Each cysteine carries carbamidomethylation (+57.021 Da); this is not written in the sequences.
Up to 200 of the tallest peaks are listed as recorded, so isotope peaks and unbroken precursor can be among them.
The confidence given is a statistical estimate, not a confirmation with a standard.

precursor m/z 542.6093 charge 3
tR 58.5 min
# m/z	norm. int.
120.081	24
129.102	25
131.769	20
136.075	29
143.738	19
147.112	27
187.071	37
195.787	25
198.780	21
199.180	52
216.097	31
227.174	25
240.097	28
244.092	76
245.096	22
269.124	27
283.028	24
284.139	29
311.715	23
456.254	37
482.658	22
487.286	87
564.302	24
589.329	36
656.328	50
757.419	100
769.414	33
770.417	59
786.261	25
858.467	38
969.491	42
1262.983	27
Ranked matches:
1. SQEQLAAELAEHTAK: probable
Chemical formula: C68H112N20O26 | Precursor mass error: +0.2 ppm | Matched intensity: 21% | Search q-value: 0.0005 | Taxon: Sparus aurata | Observed mass: 1624.806 Da
Annotated peaks:
147.112	y1 +K
456.254	y4 +HTA
656.328	y6 +AE
769.414	y7 +L
969.491	y9 +AE
216.097	b2 +SQ
129.102	y1-H2O

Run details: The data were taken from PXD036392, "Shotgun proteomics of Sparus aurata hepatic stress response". The sample originates from Sparus aurata. Sample conditions: material: liver; trial: overcrowding; time: 54 days. Digestion of the proteins employed trypsin. Instrument = Q Exactive.